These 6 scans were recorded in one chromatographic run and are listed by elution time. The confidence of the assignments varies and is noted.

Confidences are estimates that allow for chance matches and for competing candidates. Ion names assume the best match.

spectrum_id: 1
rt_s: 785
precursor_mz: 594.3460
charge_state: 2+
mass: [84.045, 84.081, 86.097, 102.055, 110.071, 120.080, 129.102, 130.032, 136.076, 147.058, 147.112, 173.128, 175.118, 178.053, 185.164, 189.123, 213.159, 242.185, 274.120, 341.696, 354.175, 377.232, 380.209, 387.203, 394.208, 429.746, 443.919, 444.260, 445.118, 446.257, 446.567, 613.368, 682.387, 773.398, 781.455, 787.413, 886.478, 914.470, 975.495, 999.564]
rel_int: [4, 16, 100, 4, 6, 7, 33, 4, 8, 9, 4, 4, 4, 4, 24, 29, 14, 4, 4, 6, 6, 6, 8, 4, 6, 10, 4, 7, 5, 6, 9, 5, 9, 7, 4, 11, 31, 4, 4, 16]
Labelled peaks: y2 at 189.123; b2 at 242.185; b7 at 613.368; b8 at 787.413; b8^2+ at 394.208; b9 at 886.478; b10 at 999.564; int(VL-28) at 185.164; int(VL) at 213.159; int(C[Propionamide]V) at 274.120; int(C[Propionamide]VL) at 387.203; K-17 immonium at 84.081; L/I immonium at 86.097
Best hit: IKSVGGAC[Propionamide]VLVA - low, 40% / something unlisted - low, 60%
Precursor neutral mass: 1186.677 Da

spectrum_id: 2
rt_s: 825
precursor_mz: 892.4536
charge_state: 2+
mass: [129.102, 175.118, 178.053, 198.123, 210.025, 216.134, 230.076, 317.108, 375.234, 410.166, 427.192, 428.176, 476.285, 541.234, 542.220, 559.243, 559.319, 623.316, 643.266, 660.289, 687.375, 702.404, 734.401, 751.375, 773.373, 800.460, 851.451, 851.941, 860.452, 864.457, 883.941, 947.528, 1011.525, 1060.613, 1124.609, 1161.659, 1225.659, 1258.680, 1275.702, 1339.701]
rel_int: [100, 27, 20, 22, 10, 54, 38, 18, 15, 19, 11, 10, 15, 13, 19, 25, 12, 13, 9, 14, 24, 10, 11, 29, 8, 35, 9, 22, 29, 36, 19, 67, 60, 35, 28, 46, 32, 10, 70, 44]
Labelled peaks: none
Best hit: unknown
Precursor neutral mass: 1782.893 Da

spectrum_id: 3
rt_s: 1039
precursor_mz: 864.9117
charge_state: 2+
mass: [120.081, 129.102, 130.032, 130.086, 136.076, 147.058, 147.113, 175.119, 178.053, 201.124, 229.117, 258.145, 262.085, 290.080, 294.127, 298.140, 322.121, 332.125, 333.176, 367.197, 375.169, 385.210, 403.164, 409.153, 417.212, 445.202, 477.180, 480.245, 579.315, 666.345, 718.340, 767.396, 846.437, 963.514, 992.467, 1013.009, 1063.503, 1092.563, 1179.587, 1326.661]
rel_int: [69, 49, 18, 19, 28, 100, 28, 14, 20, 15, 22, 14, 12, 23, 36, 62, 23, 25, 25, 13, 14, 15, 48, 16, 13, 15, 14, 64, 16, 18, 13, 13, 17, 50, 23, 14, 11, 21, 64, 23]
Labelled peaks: none
Best hit: unassigned
Precursor neutral mass: 1727.809 Da

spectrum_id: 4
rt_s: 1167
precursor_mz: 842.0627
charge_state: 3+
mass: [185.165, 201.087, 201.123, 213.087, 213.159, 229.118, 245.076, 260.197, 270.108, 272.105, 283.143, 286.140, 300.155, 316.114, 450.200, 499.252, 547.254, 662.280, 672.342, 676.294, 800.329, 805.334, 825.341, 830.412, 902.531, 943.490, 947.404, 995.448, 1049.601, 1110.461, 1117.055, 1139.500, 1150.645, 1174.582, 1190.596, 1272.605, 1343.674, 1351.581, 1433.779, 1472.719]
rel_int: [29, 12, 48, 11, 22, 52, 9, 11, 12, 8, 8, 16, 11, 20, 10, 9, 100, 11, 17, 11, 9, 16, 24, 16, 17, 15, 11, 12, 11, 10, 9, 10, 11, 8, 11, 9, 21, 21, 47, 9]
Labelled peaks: y3 at 450.200; y4 at 547.254; y5 at 662.280; y6 at 825.341; y8 at 995.448; y10 at 1139.500; y12 at 1351.581; y12^2+ at 676.294; b2 at 213.159; b8 at 830.412; b9 at 943.490; a2 at 185.165; int(PDG) at 270.108
Best hit: VLEC[Carbamidomethyl]LASGIVMPDGSGIYDPC[Propionamide]EK - low, 40% / something unlisted - low, 60%
Precursor neutral mass: 2523.166 Da

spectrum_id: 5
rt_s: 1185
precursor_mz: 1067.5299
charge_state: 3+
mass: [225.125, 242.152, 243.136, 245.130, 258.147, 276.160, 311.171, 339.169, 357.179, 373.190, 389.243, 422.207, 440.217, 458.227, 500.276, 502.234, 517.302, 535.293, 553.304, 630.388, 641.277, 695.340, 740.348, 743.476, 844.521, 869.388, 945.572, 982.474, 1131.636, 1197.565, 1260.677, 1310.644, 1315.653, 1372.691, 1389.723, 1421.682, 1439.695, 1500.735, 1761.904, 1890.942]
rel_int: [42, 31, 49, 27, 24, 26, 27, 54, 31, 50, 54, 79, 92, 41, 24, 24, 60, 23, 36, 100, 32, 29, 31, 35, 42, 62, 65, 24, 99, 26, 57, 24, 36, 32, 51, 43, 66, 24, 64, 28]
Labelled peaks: y2 at 276.160; y3 at 389.243; y4 at 517.302; y5 at 630.388; y6 at 743.476; y7 at 844.521; y8 at 945.572; y10 at 1131.636; y11 at 1260.677; y12 at 1389.723; y15 at 1761.904; y16 at 1890.942; y22^2+ at 1315.653; b2 at 243.136; b3 at 357.179; b4 at 458.227; b11 at 1310.644; b12 at 1439.695; y2-18 at 258.147; y4-17 at 500.276; y12-17 at 1372.691; b2-18 at 225.125; b3-18 at 339.169; b4-18 at 440.217; b5-18 at 553.304; b12-18 at 1421.682; int(LQ) at 242.152; int(PF) at 245.130; int(PFQ) at 373.190; int(EPFQ) at 502.234
Best hit: ELNTLC[Propionamide]SELHVEPFQEEGETTILQLEK - medium, 70% / something unlisted - very low, 30%
Precursor neutral mass: 3199.568 Da

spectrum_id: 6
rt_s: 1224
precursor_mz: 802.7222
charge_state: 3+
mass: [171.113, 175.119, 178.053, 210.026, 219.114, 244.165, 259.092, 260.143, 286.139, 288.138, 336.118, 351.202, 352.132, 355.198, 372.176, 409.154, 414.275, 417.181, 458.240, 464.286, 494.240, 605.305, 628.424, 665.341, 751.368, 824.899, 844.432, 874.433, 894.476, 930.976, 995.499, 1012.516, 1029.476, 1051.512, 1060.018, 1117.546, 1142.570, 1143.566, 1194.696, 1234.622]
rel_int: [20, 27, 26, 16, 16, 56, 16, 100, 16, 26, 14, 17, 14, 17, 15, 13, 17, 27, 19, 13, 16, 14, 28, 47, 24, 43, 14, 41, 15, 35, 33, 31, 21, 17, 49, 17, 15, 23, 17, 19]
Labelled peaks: y1 at 175.119; y5 at 628.424; y11^2+ at 665.341; y13^2+ at 751.368; y14^2+ at 824.899; y15^2+ at 874.433; y16^2+ at 930.976; y17^2+ at 995.499; y18^2+ at 1060.018; b2 at 288.138; b3 at 417.181; y18-17^2+ at 1051.512; a2 at 260.143; int(EE) at 259.092; int(LEE) at 372.176
Best hit: C[Propionamide]LEELVFGDVENDEDALLRR - low, 40% / something unlisted - low, 60%
Precursor neutral mass: 2405.145 Da

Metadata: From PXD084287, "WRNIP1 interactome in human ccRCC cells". The sample was obtained from Homo sapiens. Conditions of this sample: strain: 786-O; material: cell lysate immunoprecipitate; health: clear cell renal cell carcinoma; treatment: MG132; time: 6 h; extract: anti-WRNIP1 immunoprecipitation. The digesting enzyme was trypsin. The instrument in this experiment was Q Exactive HF; ions were fragmented by HCD.